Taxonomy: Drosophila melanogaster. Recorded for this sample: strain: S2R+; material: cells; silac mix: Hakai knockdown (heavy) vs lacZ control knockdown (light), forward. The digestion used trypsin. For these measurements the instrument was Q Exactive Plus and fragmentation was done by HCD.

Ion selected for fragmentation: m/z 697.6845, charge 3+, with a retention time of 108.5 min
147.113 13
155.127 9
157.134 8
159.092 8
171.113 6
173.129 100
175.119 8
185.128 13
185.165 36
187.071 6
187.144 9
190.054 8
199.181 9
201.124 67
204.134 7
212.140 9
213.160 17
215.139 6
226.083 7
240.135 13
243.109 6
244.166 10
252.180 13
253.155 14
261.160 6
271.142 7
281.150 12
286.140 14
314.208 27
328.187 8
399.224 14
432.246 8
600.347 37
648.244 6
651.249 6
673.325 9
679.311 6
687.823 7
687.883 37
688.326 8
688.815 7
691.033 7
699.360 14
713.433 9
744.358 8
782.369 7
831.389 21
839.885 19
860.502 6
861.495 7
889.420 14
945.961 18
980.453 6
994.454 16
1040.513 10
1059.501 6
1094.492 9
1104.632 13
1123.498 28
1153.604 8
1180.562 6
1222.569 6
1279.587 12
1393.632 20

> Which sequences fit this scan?
1) TVLVDAVNGVEYSASFM(ox)HK(+8), probability 99%

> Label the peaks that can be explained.
155.13 = y1, 171.11 = int AV, 173.13 = a2, 185.17 = int VL-CO, 187.07 = int DA, 201.12 = b2, 213.16 = int VL, 271.14 = int VNG, 286.14 = int VDA, 314.21 = b3, 328.19 = int LVD, 399.22 = int LVDA, 673.33 = y5, 744.36 = y6, 782.37 = y14^2, 831.39 = y7, 839.89 = y15^2, 889.42 = y16^2, 945.96 = y17^2, 994.45 = y8, 1059.50 = y9-CH4SO, 1123.50 = y9, 1222.57 = y10, 1279.59 = y11, 1393.63 = y12

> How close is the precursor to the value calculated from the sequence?
Error +4.0 ppm vs. calculated m/z 697.6817.

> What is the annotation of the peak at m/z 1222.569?
The m/z 1222.569 peak is y10, meaning the last 10 residues (VEYSASFMHK), charge 1+.

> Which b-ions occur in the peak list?
b2 and b3.

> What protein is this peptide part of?
Luciferin 4-monooxygenase (Dmel\CG6178, Q9VCC6), residues 42 to 60.